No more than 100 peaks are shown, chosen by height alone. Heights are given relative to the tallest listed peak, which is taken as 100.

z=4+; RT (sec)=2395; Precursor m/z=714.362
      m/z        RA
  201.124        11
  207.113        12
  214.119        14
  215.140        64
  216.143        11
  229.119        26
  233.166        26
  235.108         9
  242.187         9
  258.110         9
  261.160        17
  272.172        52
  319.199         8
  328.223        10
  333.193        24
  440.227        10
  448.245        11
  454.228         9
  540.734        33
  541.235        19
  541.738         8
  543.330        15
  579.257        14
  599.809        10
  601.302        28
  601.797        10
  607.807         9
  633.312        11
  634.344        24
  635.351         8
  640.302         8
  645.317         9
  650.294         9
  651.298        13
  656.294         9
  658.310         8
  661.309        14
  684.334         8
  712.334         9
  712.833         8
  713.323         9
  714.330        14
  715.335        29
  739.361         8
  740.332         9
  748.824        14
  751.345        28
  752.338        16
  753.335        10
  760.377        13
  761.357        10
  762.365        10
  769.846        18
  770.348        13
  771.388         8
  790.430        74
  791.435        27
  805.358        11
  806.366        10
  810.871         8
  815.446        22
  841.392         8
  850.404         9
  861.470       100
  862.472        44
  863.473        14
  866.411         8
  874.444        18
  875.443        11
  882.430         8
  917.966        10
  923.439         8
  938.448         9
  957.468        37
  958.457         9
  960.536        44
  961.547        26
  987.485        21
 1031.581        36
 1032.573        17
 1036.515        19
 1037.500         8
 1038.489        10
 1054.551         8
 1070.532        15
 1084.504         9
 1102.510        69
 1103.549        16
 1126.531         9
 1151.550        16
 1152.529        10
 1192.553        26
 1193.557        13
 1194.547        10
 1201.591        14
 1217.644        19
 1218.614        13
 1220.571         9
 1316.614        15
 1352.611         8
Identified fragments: 201.124 y2-NH3, 215.140 b2, 216.143 b2+i, 258.110 internal-ADA, 319.199 y3, 328.223 b3, 448.245 y4, 634.344 y5, 635.351 y5+i, 790.430 y7, 791.435 y7+i, 815.446 b7, 861.470 y8, 862.472 y8+i, 863.473 y8+2i, 960.536 y9, 961.547 y9+i, 1031.581 y10, 1217.644 y12
Proposed sequence: TIIFENPHGAAVDSNADAAVAGVK[Carboxymethyl]ETAK, low, 40%

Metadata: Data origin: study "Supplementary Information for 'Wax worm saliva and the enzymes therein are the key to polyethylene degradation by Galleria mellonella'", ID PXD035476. Source organism: Galleria mellonella. The study asks whether wax worm (Galleria mellonella larva) saliva and its enzymes oxidize and depolymerize polyethylene. Saliva proteins were profiled by shotgun proteomics, and fractions from size exclusion and ion exchange chromatography were analysed to narrow down candidate oxidases. The sample: material: saliva; time: larva; medium: beeswax. Proteins were digested with trypsin. Mass spectrometer used: Q Exactive HF.